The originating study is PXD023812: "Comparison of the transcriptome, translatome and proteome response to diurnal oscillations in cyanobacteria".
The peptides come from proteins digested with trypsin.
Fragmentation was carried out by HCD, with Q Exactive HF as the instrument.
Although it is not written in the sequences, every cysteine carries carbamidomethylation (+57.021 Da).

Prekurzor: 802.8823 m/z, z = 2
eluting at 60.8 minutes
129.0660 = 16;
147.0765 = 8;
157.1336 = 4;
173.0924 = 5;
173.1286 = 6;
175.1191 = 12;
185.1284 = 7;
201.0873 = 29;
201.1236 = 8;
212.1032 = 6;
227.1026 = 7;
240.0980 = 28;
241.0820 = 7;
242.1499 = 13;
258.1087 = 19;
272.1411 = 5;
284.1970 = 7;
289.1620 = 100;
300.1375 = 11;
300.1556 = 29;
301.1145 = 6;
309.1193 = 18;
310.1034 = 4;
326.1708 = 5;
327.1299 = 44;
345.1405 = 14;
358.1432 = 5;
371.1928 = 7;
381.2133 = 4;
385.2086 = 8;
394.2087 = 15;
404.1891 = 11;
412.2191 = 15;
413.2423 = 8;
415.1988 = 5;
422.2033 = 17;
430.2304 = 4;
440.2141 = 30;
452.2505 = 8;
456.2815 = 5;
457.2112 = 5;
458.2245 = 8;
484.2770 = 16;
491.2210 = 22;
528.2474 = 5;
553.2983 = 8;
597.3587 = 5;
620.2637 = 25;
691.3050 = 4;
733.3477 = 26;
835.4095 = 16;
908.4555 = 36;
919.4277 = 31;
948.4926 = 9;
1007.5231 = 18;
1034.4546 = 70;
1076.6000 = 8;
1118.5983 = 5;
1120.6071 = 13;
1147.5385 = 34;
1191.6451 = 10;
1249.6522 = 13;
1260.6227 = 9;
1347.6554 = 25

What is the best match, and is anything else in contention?
EQSLIDWLESN(deam)NR
How sure: 98%
Could also be: none close

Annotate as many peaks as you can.
289.1620 y(2), 1034.4546 y(8), 327.1299 b(3)-H2O, 1147.5385 y(9), 919.4277 y(7), 440.2141 b(4)-H2O, 240.0980 b(2)-H2O, 733.3477 y(6), 620.2637 y(5), 1347.6554 y(11), 491.2210 y(4), 258.1087 b(2), 345.1405 b(3), 175.1191 y(1), 404.1891 y(3), 1260.6227 y(10), 553.2983 b(5)-H2O, 458.2245 b(4), 201.1236 int SL, 241.0820 b(2)-NH3, 173.1286 int SL-CO, 415.1988 int IDW, 430.2304 a(4)

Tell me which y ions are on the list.
y1, y2, y3, y4, y5, y6, y7, y8, y9, y10 and y11.

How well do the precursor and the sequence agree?
Compared with the calculated m/z (802.8812), the error amounts to +1.4 ppm.

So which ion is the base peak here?
The peak at m/z 289.1620 is the ion y(2), which here means the last 2 residues (NR), charge 1+.